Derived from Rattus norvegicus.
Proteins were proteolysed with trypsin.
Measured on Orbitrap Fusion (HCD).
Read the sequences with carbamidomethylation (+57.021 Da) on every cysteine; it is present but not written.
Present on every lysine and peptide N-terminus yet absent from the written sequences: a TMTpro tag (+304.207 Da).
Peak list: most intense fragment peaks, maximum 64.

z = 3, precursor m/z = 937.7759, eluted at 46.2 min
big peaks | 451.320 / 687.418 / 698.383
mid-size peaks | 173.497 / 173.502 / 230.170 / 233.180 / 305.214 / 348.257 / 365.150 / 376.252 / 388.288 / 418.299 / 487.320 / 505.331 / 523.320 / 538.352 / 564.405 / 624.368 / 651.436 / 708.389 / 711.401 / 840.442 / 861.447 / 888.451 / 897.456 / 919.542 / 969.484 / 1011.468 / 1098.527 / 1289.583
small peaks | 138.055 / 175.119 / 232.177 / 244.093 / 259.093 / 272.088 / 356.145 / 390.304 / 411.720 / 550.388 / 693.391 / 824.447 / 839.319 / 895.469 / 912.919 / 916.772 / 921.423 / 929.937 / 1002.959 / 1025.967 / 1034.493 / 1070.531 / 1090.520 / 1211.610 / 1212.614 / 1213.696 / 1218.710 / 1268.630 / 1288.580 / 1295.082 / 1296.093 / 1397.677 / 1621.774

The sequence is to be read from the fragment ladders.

The uncharged mass of the precursor at m/z 937.7759 (3+) is 2810.306 Da.

y series (read from the C-terminus; start 19.018, water plus a proton):
y1 451.320: +432.302 = K(+304.21)
y2 538.352: +87.032 = S
y3 698.383: +160.031 = C(+57.02)
y4 861.447: +163.064 = Y
What is left from the last y ion to MH+: 1949.87 = an unread stretch

The b ladder begins at 1.007 (a proton) and is read from the N-terminus:
b1 376.252: +375.245 = A with the terminal +304.21
b2 523.320: +147.068 = F
b3 624.368: +101.048 = T
b4 711.401: +87.033 = S
b5 840.442: +129.041 = E
b6 969.484: +129.042 = E
b7 1098.527: +129.043 = E
b8 1211.610: +113.083 = L/I
b9 1268.630: +57.020 = G
b10 1397.677: +129.047 = E

Across the two ladders, b 1397.677 to the complement of y 861.447: 553.20 = an unread stretch

Result: AFTSEEELGE[553.20 Da]YCSK, incomplete where a mass is shown. Mass does not tell L from I, so L stands for either.

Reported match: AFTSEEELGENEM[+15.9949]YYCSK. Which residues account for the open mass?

553.20 = NEM[+15.9949]Y (calculated 553.184)
Peptide mass: 2810.291 Da (calculated).

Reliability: 90%
Marked peaks:
mz,ion
305.214,intact tag
348.257,a1
376.252,b1
451.320,y1
523.320,b2
538.352,y2
624.368,b3
693.391,b4-H2O
698.383,y3
711.401,b4
840.442,b5
861.447,y4
969.484,b6
1070.531,a7
1098.527,b7
1211.610,b8
1212.614,b8+i
1268.630,b9
1397.677,b10